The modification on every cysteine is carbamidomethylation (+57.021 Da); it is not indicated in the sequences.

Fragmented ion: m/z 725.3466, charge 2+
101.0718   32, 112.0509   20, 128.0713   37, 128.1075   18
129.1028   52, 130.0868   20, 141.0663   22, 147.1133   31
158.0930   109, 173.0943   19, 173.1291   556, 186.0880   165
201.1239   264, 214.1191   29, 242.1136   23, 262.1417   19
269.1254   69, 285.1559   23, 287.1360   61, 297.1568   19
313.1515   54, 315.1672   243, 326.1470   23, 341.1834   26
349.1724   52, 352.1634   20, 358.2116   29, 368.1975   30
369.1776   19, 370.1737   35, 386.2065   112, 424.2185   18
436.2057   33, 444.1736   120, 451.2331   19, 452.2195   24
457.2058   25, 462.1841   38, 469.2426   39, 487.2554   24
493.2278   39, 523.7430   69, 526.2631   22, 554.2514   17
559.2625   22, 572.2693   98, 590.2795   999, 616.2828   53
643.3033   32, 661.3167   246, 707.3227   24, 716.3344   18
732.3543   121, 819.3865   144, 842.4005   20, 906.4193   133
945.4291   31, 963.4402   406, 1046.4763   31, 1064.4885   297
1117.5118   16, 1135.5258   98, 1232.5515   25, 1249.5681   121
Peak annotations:
147.1133: y1
262.1417: y2
349.1724: y3
436.2057: y4
493.2278: y5
590.2795: y6
661.3167: y7
732.3543: y8
819.3865: y9
906.4193: y10
963.4402: y11
1064.4885: y12
1135.5258: y13
1249.5681: y14
201.1239: b2
315.1672: b3
386.2065: b4
487.2554: b5
129.1028: y1-H2O
130.0868: y1-NH3
572.2693: y6-H2O
643.3033: y7-H2O
945.4291: y11-H2O
1046.4763: y12-H2O
523.7430: y12-H2O 2+
1117.5118: y13-H2O
559.2625: y13-H2O 2+
1232.5515: y14-NH3
616.2828: y14-H2O 2+
297.1568: b3-H2O
368.1975: b4-H2O
369.1776: b4-NH3
469.2426: b5-H2O
526.2631: b6-H2O
842.4005: b10-H2O
173.1291: a2
358.2116: a4
716.3344: parent-H2O 2+
158.0930: int NA-CO
173.0943: int AT
186.0880: int NA
214.1191: int VN
242.1136: int PGS
269.1254: int NAT-H2O
285.1559: int VNA
287.1360: int NAT
313.1515: int APGS
444.1736: int PGSSD
Call: TVNATGSSAAPGSSDK (prob. 0.99)
Molecular formula: C57H96N18O26 | Calculated monoisotopic mass: 1448.6743 Da | Intensity explained: 93% | Bonds covered: 14 of 15 | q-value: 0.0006 | Protein: Zinc finger CCCH domain-containing protein 4 (ZC3H4, Q9UPT8) | Protein positions: 1052-1067 | Organism: Homo sapiens | Measured neutral mass: 1448.679 Da | Residues whose order the peaks leave open: T1-V2

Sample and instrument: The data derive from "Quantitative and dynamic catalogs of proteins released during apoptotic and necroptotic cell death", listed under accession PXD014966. The sample analysed here came from Homo sapiens. Sample details: time: 7 h; method: label-free. The proteins were cleaved with trypsin. Note that fragmentation was by HCD.